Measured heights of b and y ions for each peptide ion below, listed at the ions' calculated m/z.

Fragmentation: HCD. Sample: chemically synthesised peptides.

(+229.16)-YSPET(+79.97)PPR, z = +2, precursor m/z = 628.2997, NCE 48
175.119 Th, 100 = y1
369.224 Th, 89 = y3
480.266 Th, 89 = b2
393.234 Th, 70 = b1
272.172 Th, 24 = y2
706.361 Th, 24 = b4

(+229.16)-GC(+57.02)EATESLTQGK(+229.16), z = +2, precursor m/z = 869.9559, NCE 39
433.297 Th, 100 = y2
576.265 Th, 88 = b3
877.392 Th, 65 = b6
662.403 Th, 61 = y4
964.424 Th, 54 = b7
647.302 Th, 52 = b4
561.356 Th, 49 = y3
376.276 Th, 47 = y1
862.520 Th, 41 = y6
447.222 Th, 40 = b2
748.350 Th, 38 = b5
287.192 Th, 33 = b1
1077.508 Th, 22 = b8
775.488 Th, 20 = y5
991.562 Th, 17 = y7
1178.556 Th, 15 = b9
1092.610 Th, 14 = y8
1163.647 Th, 13 = y9
1306.615 Th, 10 = b10
1363.636 Th, 4 = b11
1292.690 Th, 3 = y10
1452.720 Th, 3 = y11

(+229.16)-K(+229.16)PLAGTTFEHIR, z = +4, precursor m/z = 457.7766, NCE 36
463.315 Th, 100 = b5++
425.262 Th, 82 = y3
554.305 Th, 82 = y4
513.839 Th, 79 = b6++
564.363 Th, 76 = b7++
434.805 Th, 65 = b4++
399.286 Th, 53 = b3++
701.373 Th, 51 = y5
294.218 Th, 31 = b1++
175.119 Th, 29 = y1
288.203 Th, 29 = y2
213.135 Th, 28 = y3++
802.421 Th, 16 = y6
351.190 Th, 15 = y5++
587.428 Th, 14 = b1
637.897 Th, 12 = b8++
401.714 Th, 6 = y6++
277.656 Th, 5 = y4++

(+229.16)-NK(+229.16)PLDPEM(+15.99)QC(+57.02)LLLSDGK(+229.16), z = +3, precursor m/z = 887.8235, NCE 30
513.821 Th, 100 = b5++
635.356 Th, 32 = y4
1026.635 Th, 32 = b5
433.297 Th, 31 = y2
748.440 Th, 30 = y5
861.524 Th, 19 = y6
548.324 Th, 10 = y3
626.869 Th, 10 = b7++
844.431 Th, 10 = b10++
900.973 Th, 9 = b11++
701.471 Th, 8 = b2
974.608 Th, 8 = y7
1134.639 Th, 6 = y8
351.239 Th, 5 = b2++
764.416 Th, 5 = b9++
957.515 Th, 5 = b12++
700.386 Th, 4 = b8++
1252.730 Th, 4 = b7
344.213 Th, 3 = b1
376.276 Th, 3 = y1
456.308 Th, 3 = b4++
911.608 Th, 3 = b4
1262.698 Th, 3 = y9
1635.828 Th, 3 = y12
562.347 Th, 1 = b6++

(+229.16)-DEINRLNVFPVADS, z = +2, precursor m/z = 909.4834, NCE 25
856.962 Th, 100 = b13++
857.468 Th, 63 = b5
799.449 Th, 28 = b12++
488.235 Th, 25 = y5
763.930 Th, 25 = b11++
665.869 Th, 21 = b9++
635.304 Th, 11 = y6
1330.732 Th, 10 = b9
345.197 Th, 7 = b1
1183.663 Th, 6 = b8
592.335 Th, 5 = b8++
474.240 Th, 4 = b2
714.396 Th, 4 = b10++
587.324 Th, 2 = b3
848.415 Th, 2 = y8
970.552 Th, 2 = b6
1473.770 Th, 2 = y13
292.114 Th, 1 = y3
542.801 Th, 1 = b7++
701.367 Th, 1 = b4
1084.595 Th, 1 = b7
1344.727 Th, 1 = y12

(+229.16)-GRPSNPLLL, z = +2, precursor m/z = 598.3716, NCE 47
419.740 Th, 100 = b6++
371.214 Th, 50 = b5++
741.421 Th, 31 = b5
314.192 Th, 14 = b4++
476.282 Th, 13 = b7++
443.293 Th, 10 = b2
627.378 Th, 8 = b4
245.186 Th, 7 = y2
838.473 Th, 5 = b6
132.102 Th, 4 = y1
287.192 Th, 4 = b1
455.323 Th, 2 = y4
540.346 Th, 2 = b3
951.557 Th, 2 = b7

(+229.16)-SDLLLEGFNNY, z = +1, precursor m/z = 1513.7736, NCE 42
432.229 Th, 100 = b2
545.313 Th, 44 = b3
658.397 Th, 25 = b4
317.202 Th, 6 = b1
771.481 Th, 6 = b5
900.524 Th, 3 = b6
957.545 Th, 2 = b7

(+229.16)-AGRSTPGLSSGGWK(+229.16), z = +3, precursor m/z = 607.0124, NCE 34
376.276 Th, 100 = y1
676.398 Th, 49 = y4
619.377 Th, 36 = y3
528.804 Th, 35 = b9++
850.462 Th, 32 = y6
763.430 Th, 28 = y5
562.355 Th, 26 = y2
257.669 Th, 22 = b3++
485.288 Th, 22 = b8++
572.320 Th, 22 = b10++
351.708 Th, 21 = b5++
559.314 Th, 21 = y9++
629.341 Th, 21 = b12++
428.746 Th, 18 = b7++
600.830 Th, 17 = b11++
301.185 Th, 11 = b4++
281.681 Th, 8 = y2++
310.192 Th, 7 = y3++
1117.620 Th, 7 = y9
702.410 Th, 6 = b5
382.219 Th, 4 = y5++
722.381 Th, 4 = b13++
856.484 Th, 4 = b7
969.568 Th, 4 = b8
1020.568 Th, 4 = y8
358.229 Th, 3 = b2
425.735 Th, 3 = y6++
514.330 Th, 3 = b3
759.915 Th, 3 = y13++
963.546 Th, 3 = y7
338.703 Th, 1 = y4++

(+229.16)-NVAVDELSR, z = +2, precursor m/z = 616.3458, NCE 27
728.414 Th, 100 = b5
504.278 Th, 97 = y4
857.457 Th, 47 = b6
375.235 Th, 30 = y3
789.410 Th, 26 = y7
175.119 Th, 25 = y1
344.213 Th, 21 = b1
970.541 Th, 21 = b7
443.282 Th, 19 = b2
888.479 Th, 17 = y8
1057.573 Th, 16 = b8
613.387 Th, 15 = b4
514.319 Th, 13 = b3
718.373 Th, 6 = y6
619.305 Th, 5 = y5
262.151 Th, 4 = y2

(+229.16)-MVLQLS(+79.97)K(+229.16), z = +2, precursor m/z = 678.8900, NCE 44
376.276 Th, 100 = y1
361.211 Th, 17 = b1
460.279 Th, 13 = b2
573.363 Th, 7 = b3
701.422 Th, 4 = b4
814.506 Th, 1 = b5

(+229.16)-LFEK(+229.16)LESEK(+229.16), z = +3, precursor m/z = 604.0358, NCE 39
734.427 Th, 100 = y8++
592.350 Th, 91 = y3
343.254 Th, 87 = b1
609.879 Th, 74 = b6++
596.371 Th, 73 = y6++
376.276 Th, 66 = y1
488.815 Th, 47 = b4++
721.393 Th, 46 = y4
619.365 Th, 42 = b3
545.357 Th, 36 = b5++
834.477 Th, 32 = y5
660.892 Th, 30 = y7++
490.323 Th, 29 = b2
717.916 Th, 29 = b8++
505.318 Th, 19 = y2
653.395 Th, 12 = b7++
976.623 Th, 3 = b4
1218.750 Th, 3 = b6